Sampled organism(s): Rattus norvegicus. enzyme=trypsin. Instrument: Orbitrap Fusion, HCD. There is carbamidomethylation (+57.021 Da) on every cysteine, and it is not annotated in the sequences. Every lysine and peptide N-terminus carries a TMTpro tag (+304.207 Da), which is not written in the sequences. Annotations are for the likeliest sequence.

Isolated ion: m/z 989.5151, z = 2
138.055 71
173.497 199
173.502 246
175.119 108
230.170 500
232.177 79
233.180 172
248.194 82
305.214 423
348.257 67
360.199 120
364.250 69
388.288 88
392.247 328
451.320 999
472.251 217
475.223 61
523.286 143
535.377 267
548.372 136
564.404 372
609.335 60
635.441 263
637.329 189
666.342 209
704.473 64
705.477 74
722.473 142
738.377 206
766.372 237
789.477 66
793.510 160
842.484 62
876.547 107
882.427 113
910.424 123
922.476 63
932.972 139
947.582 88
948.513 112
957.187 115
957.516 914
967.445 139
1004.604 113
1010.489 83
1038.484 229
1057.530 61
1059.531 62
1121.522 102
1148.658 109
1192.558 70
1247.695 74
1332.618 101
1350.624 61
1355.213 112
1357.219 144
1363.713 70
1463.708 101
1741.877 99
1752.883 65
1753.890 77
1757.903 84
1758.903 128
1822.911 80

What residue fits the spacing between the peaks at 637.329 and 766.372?
Subtraction gives 129.043, which matches the residue mass of glutamate (E) (129.043).

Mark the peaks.
451.320  y_1
564.404  y_2
635.441  y_3
722.473  y_4
793.510  y_5
392.247  b_1
523.286  b_2
637.329  b_3
766.372  b_4
910.424  b_6
967.445  b_7
1038.484  b_8
876.547  y_6-CH4SO
947.582  y_7-CH4SO
1004.604  y_8-CH4SO
1148.658  y_10-CH4SO
1121.522  b_9-CH4SO
1192.558  b_10-CH4SO
1350.624  b_12-CH4SO
1463.708  b_13-CH4SO
364.250  a_1
609.335  a_3
738.377  a_4
882.427  a_6
1010.489  a_8
957.516  p-CH4SO++
305.214  cleaved tag

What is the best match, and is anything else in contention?
SMNEGSGAM[Oxidation]ASALK (confidence 99%)